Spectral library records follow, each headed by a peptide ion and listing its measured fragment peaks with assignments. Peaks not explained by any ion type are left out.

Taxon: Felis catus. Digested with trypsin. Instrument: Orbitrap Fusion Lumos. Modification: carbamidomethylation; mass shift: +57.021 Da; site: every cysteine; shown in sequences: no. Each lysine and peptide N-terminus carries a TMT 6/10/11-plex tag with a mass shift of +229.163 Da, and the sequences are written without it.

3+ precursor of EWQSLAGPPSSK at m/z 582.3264
```text
101.070,2 [immonium Q]
102.054,2 [immonium E]
155.081,9 [internal-GP]
185.092,2 [internal-PS]
195.112,2 [internal-PP]
226.118,8 [internal-AGP]
230.169,22 [intact tag]
324.199,22 [y4++]
331.217,6 [a1+]
359.212,10 [b1+]
363.720,3 [y5-H2O++]
372.725,65 [y5++]
376.274,25 [y1+]
463.306,15 [y2+]
517.300,2 [a2+]
532.325,2 [y3-H2O+]
545.290,13 [b2+]
550.338,29 [y3+]
629.378,4 [y4-H2O+]
645.349,4 [a3+]
647.390,100 [y4+]
673.348,24 [b3+]
732.386,7 [a4+]
742.369,27 [b4-H2O+]
744.442,18 [y5+]
760.380,51 [b4+]
801.464,21 [y6+]
845.469,9 [a5+]
855.454,7 [b5-H2O+]
872.498,10 [y7+]
873.465,22 [b5+]
916.508,3 [a6+]
944.500,24 [b6+]
1001.521,44 [b7+]
```
Chance of being right: 99%

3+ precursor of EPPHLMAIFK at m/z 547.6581
```text
110.071,10 [immonium H]
120.080,3 [immonium F]
217.136,2 [internal-LM-CO]
230.169,19 [intact tag]
245.131,3 [internal-LM]
316.168,3 [internal-LMA]
331.217,2 [a1+]
345.691,100 [b4++]
359.212,19 [b1+]
376.275,33 [y1+]
402.233,42 [b5++]
456.264,37 [b2+]
467.754,21 [b6++]
503.272,18 [b7++]
523.343,44 [y2+]
525.321,2 [a3+]
553.317,8 [b3+]
636.427,23 [y3+]
641.881,4 [y9++]
662.384,5 [a4+]
690.376,16 [b4+]
707.464,33 [y4+]
838.504,39 [y5+]
951.587,10 [y6+]
1005.528,2 [b7+]
```
Chance of being right: 99%

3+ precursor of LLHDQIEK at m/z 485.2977
```text
101.070,8 [immonium Q]
102.055,3 [immonium E]
110.071,57 [immonium H]
230.169,39 [intact tag]
244.092,11 [internal-DQ]
244.157,5 [y2-H2O++]
253.092,6 [internal-HD]
297.201,43 [b3++]
315.258,9 [a1+]
343.253,38 [b1+]
345.709,2 [b4-H2O++]
354.715,81 [b4++]
364.727,4 [y4-H2O++]
366.176,2 [internal-LHD]
376.275,59 [y1+]
409.739,4 [b5-H2O++]
410.230,5 [b5-NH3++]
418.744,55 [b5++]
428.342,6 [a2+]
456.337,100 [b2+]
475.285,3 [b6++]
479.621,8 [prec-NH3+++]
487.306,19 [y2-H2O+]
499.776,3 [y6++]
505.317,99 [y2+]
565.400,9 [a3+]
593.395,15 [b3+]
618.400,50 [y3+]
708.422,41 [b4+]
728.445,5 [y4-H2O+]
729.432,21 [y4-NH3+]
746.459,19 [y4+]
836.480,7 [b5+]
861.485,13 [y5+]
```
Chance of being right: 99%

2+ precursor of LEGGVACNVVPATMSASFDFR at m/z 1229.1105
```text
120.080,5 [immonium F]
175.118,16 [y1+]
230.169,30 [intact tag]
270.144,8 [internal-PAT]
305.160,11 [y2-NH3+]
315.258,15 [a1+]
322.186,100 [y2+]
343.253,14 [b1+]
444.300,4 [a2+]
472.295,22 [b2+]
586.338,22 [b4+]
657.411,19 [a5+]
685.407,21 [b5+]
756.442,14 [b6+]
888.475,6 [a7+]
916.475,13 [b7+]
1002.526,6 [a8+]
1030.515,27 [b8+]
1101.590,9 [a9+]
1129.579,16 [b9+]
1130.588,18 [b9+ iso1]
1212.541,10 [y11-NH3+]
1328.623,4 [y12+]
```
Chance of being right: 99%

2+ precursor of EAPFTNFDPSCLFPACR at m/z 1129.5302
```text
175.118,10 [y1+]
230.169,22 [intact tag]
331.219,16 [a1+]
359.211,46 [b1+]
402.253,18 [a2+]
430.249,34 [b2+]
503.239,17 [y4+]
650.314,15 [y5+]
674.365,17 [b4+]
889.457,13 [b6+]
1107.503,100 [y9+]
1134.533,11 [b8-NH3+]
1151.550,32 [b8+]
```
Chance of being right: 99%